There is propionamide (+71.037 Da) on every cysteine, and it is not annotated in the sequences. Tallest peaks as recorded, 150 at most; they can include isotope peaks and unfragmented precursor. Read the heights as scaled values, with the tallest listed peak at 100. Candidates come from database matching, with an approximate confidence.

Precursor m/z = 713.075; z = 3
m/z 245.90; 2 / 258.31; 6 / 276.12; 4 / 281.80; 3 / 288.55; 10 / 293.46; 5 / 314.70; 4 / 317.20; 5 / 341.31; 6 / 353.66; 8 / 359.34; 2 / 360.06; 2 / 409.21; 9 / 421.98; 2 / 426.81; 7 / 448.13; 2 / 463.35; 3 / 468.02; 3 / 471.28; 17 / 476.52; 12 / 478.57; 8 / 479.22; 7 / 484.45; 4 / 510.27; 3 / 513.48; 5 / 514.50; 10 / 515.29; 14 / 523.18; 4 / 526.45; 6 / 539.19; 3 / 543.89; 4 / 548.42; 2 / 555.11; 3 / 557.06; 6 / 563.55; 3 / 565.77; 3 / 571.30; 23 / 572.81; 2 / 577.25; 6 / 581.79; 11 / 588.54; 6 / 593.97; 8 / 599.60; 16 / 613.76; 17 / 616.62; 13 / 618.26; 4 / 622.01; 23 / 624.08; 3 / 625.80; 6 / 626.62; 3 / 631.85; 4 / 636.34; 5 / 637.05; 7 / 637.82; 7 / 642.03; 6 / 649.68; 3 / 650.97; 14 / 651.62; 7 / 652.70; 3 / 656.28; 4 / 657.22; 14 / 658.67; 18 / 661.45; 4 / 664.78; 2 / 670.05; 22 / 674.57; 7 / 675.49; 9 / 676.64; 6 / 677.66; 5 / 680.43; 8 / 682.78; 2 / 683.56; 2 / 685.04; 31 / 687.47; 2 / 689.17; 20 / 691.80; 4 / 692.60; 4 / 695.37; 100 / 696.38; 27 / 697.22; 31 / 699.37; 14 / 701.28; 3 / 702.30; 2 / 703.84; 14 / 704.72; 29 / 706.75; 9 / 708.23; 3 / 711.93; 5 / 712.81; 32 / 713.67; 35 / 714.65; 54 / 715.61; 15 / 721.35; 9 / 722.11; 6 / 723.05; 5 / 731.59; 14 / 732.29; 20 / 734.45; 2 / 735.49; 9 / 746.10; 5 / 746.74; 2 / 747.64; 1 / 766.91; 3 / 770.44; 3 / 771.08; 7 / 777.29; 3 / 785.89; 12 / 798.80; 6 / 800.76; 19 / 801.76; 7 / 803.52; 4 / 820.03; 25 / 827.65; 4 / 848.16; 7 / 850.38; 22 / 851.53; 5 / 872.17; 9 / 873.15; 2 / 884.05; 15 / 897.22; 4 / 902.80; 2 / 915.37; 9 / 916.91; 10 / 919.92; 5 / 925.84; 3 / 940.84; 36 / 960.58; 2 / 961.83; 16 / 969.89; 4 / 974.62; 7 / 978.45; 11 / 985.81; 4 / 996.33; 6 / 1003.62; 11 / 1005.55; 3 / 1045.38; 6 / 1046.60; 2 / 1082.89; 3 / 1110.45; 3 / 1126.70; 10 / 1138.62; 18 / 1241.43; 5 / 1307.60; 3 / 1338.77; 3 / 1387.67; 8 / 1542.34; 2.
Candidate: KELNIPVALMLDTKGPEIR (prob. 98%)
Modified residues: none
Chemical formula: C95H165N25O28S
Calculated monoisotopic mass: 2136.1977 Da
Cleavages seen: 8 of 18
From protein: Pyruvate kinase (pyk, A0A4P9C721)
Protein positions: 55-73
Species: Eubacterium maltosivorans
Measured neutral mass: 2136.203 Da
Marked peaks:
- y5+, 571.30
- b6+, 695.37
- b6+ isotope, 696.38
- y6+, 699.37
- y14++, 770.44
- y16++, 884.05
- y8+, 915.37
- y17++, 940.84
- b9+, 978.45

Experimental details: Organism(s): Eubacterium maltosivorans. Conditions of this sample: material: cells; time: late exponential phase. The enzyme used for digestion was trypsin. The spectra come from LTQ Orbitrap, and fragmentation was by CID. Low-resolution MS/MS; allow 0.5 m/z on fragment masses.